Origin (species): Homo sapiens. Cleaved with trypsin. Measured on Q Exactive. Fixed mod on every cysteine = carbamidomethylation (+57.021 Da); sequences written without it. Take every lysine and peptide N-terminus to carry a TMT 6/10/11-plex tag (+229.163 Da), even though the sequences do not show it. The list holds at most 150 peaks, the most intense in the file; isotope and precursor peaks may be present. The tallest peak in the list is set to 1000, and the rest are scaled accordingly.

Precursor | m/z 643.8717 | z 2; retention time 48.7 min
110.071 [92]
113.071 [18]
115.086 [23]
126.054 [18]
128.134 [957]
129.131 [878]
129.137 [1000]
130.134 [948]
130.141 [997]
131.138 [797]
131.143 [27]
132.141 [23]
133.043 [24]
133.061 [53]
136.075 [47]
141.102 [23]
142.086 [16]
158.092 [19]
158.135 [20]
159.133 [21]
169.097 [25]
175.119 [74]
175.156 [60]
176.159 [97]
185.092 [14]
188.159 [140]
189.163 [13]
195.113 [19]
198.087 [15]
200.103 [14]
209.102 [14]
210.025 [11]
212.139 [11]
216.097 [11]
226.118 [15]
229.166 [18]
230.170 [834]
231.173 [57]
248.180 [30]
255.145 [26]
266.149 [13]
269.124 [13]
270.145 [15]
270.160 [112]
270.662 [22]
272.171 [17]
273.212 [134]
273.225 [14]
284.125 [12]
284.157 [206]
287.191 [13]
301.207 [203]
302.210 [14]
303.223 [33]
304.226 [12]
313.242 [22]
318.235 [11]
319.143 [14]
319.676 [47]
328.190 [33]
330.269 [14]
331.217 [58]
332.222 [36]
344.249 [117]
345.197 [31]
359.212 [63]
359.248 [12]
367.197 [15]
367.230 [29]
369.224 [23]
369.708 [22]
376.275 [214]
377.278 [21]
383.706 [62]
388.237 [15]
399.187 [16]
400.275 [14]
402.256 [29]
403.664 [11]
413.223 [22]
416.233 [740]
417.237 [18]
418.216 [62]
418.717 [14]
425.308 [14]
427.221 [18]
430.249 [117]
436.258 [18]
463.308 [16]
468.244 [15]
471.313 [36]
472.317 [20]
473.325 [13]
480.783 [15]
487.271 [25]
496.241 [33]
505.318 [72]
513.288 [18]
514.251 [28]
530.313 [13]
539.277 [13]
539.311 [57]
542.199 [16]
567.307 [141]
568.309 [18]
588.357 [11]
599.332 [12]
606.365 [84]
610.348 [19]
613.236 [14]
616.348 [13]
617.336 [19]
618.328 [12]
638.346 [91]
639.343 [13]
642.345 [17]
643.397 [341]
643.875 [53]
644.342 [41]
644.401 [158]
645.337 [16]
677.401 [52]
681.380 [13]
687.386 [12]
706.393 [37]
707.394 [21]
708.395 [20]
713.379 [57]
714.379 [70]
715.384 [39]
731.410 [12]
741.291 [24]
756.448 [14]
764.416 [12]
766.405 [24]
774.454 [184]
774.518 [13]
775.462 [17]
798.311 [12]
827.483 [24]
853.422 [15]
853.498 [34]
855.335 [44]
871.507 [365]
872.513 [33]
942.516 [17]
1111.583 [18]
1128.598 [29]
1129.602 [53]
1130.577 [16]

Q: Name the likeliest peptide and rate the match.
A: ADPPATEK
Match probability: 0.99

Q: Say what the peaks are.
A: 129.137: reporter; 130.141: reporter; 128.134: reporter; 130.134: reporter; 129.131: reporter; 230.170: intact tag; 131.138: reporter; 416.233: b2; 871.507: y6; 376.275: y1; 301.207: b1; 774.454: y5; 273.212: a1; 606.365: y3; 505.318: y2; 231.173: intact tag 13C; 643.875: precursor^2+; 677.401: y4; 853.498: y6-H2O; 872.513: y6 13C; 496.241: internal PPATE; 131.143: reporter; 132.141: reporter 13C; 377.278: y1 13C; 436.258: y6^2+; 513.288: b3; 417.237: b2 13C; 775.462: y5 13C; 399.187: internal PATE; 388.237: a2; 367.197: internal PPAT; 270.145: internal PAT; 756.448: y5-H2O; 302.210: b1 13C; 266.149: internal PPA; 681.380: b5; 359.248: y1-NH3; 764.416: b6-H2O; 588.357: y3-H2O

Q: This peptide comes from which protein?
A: GrpE protein homolog 1, mitochondrial (GRPEL1, Q9HAV7), residues 51 to 58.